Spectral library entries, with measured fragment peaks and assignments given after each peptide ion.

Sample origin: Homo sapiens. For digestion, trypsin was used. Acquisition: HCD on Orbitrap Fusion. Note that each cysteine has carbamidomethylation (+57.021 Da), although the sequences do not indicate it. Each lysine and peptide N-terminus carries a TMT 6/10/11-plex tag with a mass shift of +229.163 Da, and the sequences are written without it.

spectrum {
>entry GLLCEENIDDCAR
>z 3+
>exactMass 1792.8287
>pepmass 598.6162
peak_mz	Relative intensity	Annotation
120.08	0.049
133.04	0.234	immonium C(cam)
136.08	0.220
158.09	0.090	y_1-NH3+
175.12	0.303	y_1+
213.09	0.037
226.26	0.052
229.13	0.049	y_2-NH3+
230.17	0.375	intact tag
246.13	0.048
246.16	0.088	y_2+
248.18	0.103
285.18	0.091
287.19	0.062	b_1+
310.14	0.096
324.10	0.051
327.17	0.044
331.22	0.081
359.21	0.324
372.28	0.076	a_2+
376.27	0.190
400.27	0.238	b_2+
406.19	0.129	y_3+
438.20	0.057
444.30	0.128
472.30	1.000
475.34	0.037
485.36	0.045	a_3+
489.36	0.039
513.36	0.263	b_3+
519.27	0.092
521.21	0.111	y_4+
525.81	0.066
526.31	0.402
532.31	0.048
562.38	0.046
569.35	0.055
582.38	0.090
590.34	0.044
591.37	0.048
636.24	0.194	y_5+
645.39	0.044	a_4+
673.39	0.131	b_4+
682.33	0.140
684.32	0.049
691.43	0.040
749.32	0.056	y_6+
774.43	0.045	a_5+
781.43	0.137
802.43	0.094	b_5+
811.37	0.098
812.37	0.114
863.36	0.064	y_7+
882.41	0.086
883.41	0.113
884.41	0.045
931.47	0.048	b_6+
993.43	0.050
994.44	0.066
1038.59	0.062
1039.60	0.063
1041.60	0.068
1045.52	0.036	b_7+
1055.62	0.044
}
Conf.: 99%